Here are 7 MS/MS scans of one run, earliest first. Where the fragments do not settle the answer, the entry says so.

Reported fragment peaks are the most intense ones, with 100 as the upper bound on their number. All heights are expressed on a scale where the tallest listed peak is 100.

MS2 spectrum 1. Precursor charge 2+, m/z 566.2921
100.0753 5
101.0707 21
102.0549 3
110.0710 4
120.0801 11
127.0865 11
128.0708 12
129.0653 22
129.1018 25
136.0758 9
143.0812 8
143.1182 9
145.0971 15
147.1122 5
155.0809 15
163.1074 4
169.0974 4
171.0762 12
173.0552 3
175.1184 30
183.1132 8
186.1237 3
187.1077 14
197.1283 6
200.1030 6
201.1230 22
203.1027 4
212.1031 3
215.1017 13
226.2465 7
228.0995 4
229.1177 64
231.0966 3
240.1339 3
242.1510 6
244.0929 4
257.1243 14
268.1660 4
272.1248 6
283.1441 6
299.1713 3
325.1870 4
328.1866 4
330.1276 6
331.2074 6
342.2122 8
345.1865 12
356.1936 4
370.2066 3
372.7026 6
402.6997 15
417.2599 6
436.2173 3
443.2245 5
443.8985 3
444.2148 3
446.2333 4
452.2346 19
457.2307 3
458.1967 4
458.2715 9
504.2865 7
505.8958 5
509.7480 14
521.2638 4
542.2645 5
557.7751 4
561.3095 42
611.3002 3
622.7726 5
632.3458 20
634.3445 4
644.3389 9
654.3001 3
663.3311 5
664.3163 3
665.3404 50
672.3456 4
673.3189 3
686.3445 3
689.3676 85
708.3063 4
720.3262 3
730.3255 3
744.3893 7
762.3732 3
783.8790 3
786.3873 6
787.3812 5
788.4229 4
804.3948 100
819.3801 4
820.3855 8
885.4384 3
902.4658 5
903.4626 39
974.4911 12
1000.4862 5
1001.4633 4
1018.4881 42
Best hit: IDVN(+0.98)GAGSGGKR, firm, 99%
Cleavages seen: 9 of 11 | Observed mass: 1130.570 Da | Order taken from the database: G9-K11
Assigned peaks:
m/z 175.1184: y1
m/z 417.2599: y4
m/z 504.2865: y5
m/z 561.3095: y6
m/z 632.3458: y7
m/z 689.3676: y8
m/z 345.1865: y8^2+
m/z 804.3948: y9
m/z 402.6997: y9^2+
m/z 903.4626: y10
m/z 452.2346: y10^2+
m/z 1018.4881: y11
m/z 509.7480: y11^2+
m/z 229.1177: b2
m/z 328.1866: b3
m/z 672.3456: y8-NH3
m/z 786.3873: y9-H2O
m/z 443.2245: y10-H2O^2+
m/z 1000.4862: y11-H2O
m/z 1001.4633: y11-NH3
m/z 201.1230: a2
m/z 557.7751: p-NH3^2+
m/z 101.0707: int(GA-CO)
m/z 129.0653: int(GA)
m/z 173.0552: int(N(+0.98)G)
m/z 186.1237: int(GK)
m/z 187.1077: int(DV-CO)
m/z 215.1017: int(DV)
m/z 244.0929: int(N(+0.98)GA)
m/z 272.1248: int(VN(+0.98)G)
m/z 330.1276: int(DVN(+0.98))

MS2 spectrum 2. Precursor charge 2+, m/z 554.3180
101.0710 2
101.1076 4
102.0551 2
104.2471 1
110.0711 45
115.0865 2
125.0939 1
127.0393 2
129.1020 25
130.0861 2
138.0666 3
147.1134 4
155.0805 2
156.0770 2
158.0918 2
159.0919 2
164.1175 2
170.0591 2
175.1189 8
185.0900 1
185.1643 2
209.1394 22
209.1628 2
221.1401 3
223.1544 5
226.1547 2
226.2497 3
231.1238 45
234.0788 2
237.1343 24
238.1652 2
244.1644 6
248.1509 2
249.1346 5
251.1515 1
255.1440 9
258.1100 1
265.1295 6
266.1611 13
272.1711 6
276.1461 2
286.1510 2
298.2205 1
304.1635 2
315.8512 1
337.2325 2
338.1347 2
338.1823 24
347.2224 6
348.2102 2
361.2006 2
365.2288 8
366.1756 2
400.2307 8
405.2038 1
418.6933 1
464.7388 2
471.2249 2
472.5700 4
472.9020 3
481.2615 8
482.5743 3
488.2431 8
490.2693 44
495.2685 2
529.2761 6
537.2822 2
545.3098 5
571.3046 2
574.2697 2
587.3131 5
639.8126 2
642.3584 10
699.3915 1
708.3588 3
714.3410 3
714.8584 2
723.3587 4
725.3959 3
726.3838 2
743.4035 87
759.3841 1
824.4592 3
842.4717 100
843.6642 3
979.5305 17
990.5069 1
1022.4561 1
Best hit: KHVTLEQPR, firm, 99%
Cleavages seen: 8 of 8 | Observed mass: 1106.621 Da | Order taken from the database: none
Assigned peaks:
m/z 175.1189: y1
m/z 272.1711: y2
m/z 400.2307: y3
m/z 529.2761: y4
m/z 642.3584: y5
m/z 743.4035: y6
m/z 842.4717: y7
m/z 979.5305: y8
m/z 490.2693: y8^2+
m/z 266.1611: b2
m/z 365.2288: b3
m/z 158.0918: y1-NH3
m/z 255.1440: y2-NH3
m/z 725.3959: y6-H2O
m/z 726.3838: y6-NH3
m/z 824.4592: y7-H2O
m/z 481.2615: y8-H2O^2+
m/z 248.1509: b2-H2O
m/z 249.1346: b2-NH3
m/z 347.2224: b3-H2O
m/z 101.1076: a1
m/z 238.1652: a2
m/z 337.2325: a3
m/z 545.3098: p-H2O^2+
m/z 209.1394: int(HV-CO)
m/z 237.1343: int(HV)
m/z 258.1100: int(EQ)
m/z 338.1823: int(HVT)
m/z 101.0710: imm Q
m/z 102.0551: imm E
m/z 110.0711: imm H

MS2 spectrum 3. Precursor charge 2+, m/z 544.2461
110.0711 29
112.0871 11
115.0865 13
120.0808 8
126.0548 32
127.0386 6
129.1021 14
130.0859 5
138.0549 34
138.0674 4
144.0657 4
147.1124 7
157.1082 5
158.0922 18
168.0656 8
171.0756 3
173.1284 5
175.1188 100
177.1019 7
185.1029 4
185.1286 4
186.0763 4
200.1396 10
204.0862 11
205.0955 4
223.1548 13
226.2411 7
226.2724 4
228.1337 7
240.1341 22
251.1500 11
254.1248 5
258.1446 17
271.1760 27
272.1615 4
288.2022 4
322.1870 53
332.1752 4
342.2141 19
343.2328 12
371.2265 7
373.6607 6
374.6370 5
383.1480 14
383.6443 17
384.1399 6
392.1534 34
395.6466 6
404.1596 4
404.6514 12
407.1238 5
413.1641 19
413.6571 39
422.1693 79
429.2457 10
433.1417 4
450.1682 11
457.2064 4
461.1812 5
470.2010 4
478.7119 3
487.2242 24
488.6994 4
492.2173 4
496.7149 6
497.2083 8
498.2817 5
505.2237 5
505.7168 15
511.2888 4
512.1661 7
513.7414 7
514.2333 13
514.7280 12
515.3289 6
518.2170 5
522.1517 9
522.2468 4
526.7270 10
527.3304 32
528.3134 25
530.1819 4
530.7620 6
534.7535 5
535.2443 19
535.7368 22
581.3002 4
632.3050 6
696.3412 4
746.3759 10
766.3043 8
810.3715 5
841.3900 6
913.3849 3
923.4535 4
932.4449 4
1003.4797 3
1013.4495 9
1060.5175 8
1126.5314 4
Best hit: NLNREDFR + an aluminium ion in place of three protons (+23.958 Da) (site open), good, 90%
Observed mass: 1086.478 Da
Assigned peaks:
m/z 175.1188: y1
m/z 322.1870: y2
m/z 373.6607: y5^2+
m/z 487.2242: y7^2+
m/z 228.1337: b2
m/z 498.2817: b4
m/z 766.3043: b6
m/z 157.1082: y1-H2O
m/z 158.0922: y1-NH3
m/z 422.1693: y6-NH3^2+
m/z 478.7119: y7-NH3^2+
m/z 200.1396: a2
m/z 535.2443: p-H2O^2+
m/z 535.7368: p-NH3^2+
m/z 112.0871: imm R-NH3
m/z 120.0808: imm F

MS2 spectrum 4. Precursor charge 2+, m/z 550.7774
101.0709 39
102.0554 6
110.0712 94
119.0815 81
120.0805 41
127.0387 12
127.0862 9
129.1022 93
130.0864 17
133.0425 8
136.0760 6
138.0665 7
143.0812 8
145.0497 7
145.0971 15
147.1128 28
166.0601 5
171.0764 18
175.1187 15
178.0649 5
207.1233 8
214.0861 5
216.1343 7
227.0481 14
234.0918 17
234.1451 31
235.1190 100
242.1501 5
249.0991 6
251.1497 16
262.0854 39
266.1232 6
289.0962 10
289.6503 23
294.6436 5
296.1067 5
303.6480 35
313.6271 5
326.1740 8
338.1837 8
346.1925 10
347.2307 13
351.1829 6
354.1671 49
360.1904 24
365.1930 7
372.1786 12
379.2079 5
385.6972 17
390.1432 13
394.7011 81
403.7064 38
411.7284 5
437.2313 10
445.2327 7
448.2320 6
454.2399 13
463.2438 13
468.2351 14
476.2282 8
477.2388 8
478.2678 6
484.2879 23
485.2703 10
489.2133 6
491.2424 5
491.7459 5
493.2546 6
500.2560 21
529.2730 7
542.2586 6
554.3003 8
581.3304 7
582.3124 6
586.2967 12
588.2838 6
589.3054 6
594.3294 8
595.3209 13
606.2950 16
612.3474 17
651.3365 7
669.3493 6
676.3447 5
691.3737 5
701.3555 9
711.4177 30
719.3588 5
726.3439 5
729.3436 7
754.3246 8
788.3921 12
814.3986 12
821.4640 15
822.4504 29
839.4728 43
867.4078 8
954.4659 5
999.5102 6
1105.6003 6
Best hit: TC(+57.02)QVQHLSK, firm, 99%
Cleavages seen: 8 of 8 | Observed mass: 1099.540 Da | Order taken from the database: none
Assigned peaks:
m/z 147.1128: y1
m/z 234.1451: y2
m/z 347.2307: y3
m/z 484.2879: y4
m/z 612.3474: y5
m/z 711.4177: y6
m/z 839.4728: y7
m/z 999.5102: y8
m/z 500.2560: y8^2+
m/z 262.0854: b2
m/z 390.1432: b3
m/z 489.2133: b4
m/z 754.3246: b6
m/z 867.4078: b7
m/z 129.1022: y1-H2O
m/z 130.0864: y1-NH3
m/z 216.1343: y2-H2O
m/z 595.3209: y5-NH3
m/z 821.4640: y7-H2O
m/z 822.4504: y7-NH3
m/z 411.7284: y7-NH3^2+
m/z 491.7459: y8-NH3^2+
m/z 234.0918: a2
m/z 338.1837: int(HLS)
m/z 365.1930: int(VQH)
m/z 379.2079: int(QHL)
m/z 493.2546: int(QVQH)
m/z 101.0709: imm Q
m/z 110.0712: imm H
m/z 133.0425: imm C(cam)

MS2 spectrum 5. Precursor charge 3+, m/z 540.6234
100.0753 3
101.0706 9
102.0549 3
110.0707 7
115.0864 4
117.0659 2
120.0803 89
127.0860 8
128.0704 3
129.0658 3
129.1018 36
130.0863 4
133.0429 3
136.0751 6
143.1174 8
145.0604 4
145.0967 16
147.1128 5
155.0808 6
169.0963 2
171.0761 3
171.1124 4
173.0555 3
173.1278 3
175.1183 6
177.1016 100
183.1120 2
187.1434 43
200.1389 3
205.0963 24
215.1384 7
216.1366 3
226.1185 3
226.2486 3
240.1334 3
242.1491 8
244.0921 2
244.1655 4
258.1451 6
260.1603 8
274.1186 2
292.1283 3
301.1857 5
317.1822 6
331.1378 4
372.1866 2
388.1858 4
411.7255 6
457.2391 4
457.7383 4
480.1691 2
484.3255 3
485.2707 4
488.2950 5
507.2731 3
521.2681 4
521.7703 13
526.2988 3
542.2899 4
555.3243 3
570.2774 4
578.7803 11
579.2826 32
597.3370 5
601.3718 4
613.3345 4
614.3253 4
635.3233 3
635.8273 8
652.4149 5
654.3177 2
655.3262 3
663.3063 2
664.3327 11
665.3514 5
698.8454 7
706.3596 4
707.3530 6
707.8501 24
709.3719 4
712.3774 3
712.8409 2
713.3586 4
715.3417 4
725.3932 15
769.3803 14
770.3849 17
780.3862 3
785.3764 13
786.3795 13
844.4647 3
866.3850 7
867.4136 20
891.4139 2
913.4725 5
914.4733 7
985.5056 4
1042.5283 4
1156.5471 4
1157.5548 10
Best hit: KGSN(+0.98)FQLDQLQGRK, speculative, 35%; alternatively another sequence or form, fair, 65%
Observed mass: 1618.848 Da
Assigned peaks:
m/z 147.1128: y1
m/z 488.2950: y4
m/z 601.3718: y5
m/z 844.4647: y7
m/z 388.1858: b4
m/z 663.3063: b6
m/z 891.4139: b8
m/z 129.1018: y1-H2O
m/z 130.0863: y1-NH3
m/z 665.3514: y11-H2O^2+
m/z 169.0963: b2-NH3
m/z 101.0706: imm Q
m/z 120.0803: imm F

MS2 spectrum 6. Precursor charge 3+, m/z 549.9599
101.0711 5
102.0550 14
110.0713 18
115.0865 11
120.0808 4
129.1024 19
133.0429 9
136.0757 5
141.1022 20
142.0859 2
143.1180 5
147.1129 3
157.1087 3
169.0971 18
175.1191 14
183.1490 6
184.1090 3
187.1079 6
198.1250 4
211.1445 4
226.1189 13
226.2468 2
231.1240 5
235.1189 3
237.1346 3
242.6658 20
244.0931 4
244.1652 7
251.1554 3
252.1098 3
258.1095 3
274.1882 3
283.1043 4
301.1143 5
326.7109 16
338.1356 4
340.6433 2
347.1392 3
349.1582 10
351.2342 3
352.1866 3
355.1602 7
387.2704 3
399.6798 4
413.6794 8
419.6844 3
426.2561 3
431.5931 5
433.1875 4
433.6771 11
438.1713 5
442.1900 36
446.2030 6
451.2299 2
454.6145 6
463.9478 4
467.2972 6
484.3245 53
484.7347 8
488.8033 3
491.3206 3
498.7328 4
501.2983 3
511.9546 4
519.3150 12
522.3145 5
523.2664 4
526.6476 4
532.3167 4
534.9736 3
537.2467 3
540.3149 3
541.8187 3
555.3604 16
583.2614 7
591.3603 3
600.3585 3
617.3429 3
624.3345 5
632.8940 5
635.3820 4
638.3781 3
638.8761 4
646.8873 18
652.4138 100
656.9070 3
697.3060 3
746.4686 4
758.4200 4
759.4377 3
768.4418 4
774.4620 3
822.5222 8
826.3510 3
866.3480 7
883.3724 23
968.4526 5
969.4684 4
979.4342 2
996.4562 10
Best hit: C(+57.02)K(+58.01)VHNEGLPAPIVR, fair, 75%; alternatively another sequence or form, speculative, 25%
Observed mass: 1646.858 Da
Assigned peaks:
m/z 175.1191: y1
m/z 274.1882: y2
m/z 387.2704: y3
m/z 484.3245: y4
m/z 242.6658: y4^2+
m/z 555.3604: y5
m/z 652.4138: y6
m/z 326.7109: y6^2+
m/z 822.5222: y8
m/z 347.1392: b2
m/z 446.2030: b3
m/z 583.2614: b4
m/z 697.3060: b5
m/z 349.1582: b5^2+
m/z 826.3510: b6
m/z 413.6794: b6^2+
m/z 883.3724: b7
m/z 442.1900: b7^2+
m/z 996.4562: b8
m/z 498.7328: b8^2+
m/z 157.1087: y1-H2O
m/z 467.2972: y4-NH3
m/z 635.3820: y6-NH3
m/z 340.6433: b5-NH3^2+
m/z 866.3480: b7-NH3
m/z 433.1875: b7-H2O^2+
m/z 433.6771: b7-NH3^2+
m/z 979.4342: b8-NH3
m/z 133.0429: a1
m/z 141.1022: int(PA-CO)
m/z 169.0971: int(PA)
m/z 183.1490: int(LP-CO)
m/z 211.1445: int(LP)
m/z 237.1346: int(VH)
m/z 244.0931: int(NE)
m/z 252.1098: int(HN)
m/z 283.1043: int(NEG-H2O)
m/z 301.1143: int(NEG)
m/z 438.1713: int(HNEG)
m/z 102.0550: imm E
m/z 110.0713: imm H

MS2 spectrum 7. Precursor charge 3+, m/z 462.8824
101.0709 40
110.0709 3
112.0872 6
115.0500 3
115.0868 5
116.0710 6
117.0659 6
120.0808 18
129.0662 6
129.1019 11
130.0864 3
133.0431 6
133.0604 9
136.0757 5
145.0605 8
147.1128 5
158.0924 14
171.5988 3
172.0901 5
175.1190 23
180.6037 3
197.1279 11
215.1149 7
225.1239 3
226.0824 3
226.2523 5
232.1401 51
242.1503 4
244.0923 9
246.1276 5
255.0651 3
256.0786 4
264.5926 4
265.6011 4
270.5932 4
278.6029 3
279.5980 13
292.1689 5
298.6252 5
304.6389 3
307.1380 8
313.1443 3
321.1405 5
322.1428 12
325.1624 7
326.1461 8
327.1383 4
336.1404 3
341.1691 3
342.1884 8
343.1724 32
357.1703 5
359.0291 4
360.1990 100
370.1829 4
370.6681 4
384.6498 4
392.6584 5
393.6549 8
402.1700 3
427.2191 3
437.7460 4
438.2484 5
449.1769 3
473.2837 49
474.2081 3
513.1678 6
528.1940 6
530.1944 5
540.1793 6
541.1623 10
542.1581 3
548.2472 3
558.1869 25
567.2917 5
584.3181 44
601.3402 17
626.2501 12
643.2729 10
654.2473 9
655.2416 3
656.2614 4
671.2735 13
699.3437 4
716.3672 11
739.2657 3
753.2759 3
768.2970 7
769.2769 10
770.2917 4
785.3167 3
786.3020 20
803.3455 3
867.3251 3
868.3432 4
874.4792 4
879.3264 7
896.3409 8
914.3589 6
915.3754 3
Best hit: none found
Observed mass: 1385.625 Da

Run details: The sample was digested using trypsin. The instrument was Orbitrap Exploris 480.